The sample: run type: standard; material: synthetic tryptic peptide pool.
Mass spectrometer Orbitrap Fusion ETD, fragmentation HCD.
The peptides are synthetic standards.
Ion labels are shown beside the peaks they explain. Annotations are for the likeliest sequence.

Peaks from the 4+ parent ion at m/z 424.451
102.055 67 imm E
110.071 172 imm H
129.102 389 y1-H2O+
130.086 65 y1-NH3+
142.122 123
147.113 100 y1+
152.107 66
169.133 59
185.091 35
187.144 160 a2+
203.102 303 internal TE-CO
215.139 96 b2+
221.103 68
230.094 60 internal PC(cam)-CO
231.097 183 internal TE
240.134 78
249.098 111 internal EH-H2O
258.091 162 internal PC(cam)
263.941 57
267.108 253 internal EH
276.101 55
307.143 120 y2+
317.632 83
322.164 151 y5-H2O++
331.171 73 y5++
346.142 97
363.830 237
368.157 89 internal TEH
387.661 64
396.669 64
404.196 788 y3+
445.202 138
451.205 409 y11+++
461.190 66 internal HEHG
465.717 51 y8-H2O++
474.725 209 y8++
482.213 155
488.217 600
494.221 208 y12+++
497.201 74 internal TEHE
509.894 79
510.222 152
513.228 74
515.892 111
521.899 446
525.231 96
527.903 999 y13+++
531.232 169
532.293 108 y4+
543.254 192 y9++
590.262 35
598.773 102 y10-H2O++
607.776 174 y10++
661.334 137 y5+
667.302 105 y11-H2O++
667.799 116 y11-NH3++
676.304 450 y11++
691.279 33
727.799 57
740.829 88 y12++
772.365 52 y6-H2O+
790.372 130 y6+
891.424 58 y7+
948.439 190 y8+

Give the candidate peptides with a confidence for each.
LTEHEHGTEEKPC(cam)K (confidence 0.99)

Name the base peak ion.
The ion y13+++ accounts for m/z 527.903: the last 13 residues (TEHEHGTEEKPCK), charge 3+.

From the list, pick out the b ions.
b2.

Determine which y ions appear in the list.
y1, y2, y3, y4, y5, y6, y7, y8, y9, y10, y11, y12 and y13.

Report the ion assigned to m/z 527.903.
m/z 527.903 is y13+++: the last 13 residues (TEHEHGTEEKPCK), charge 3+.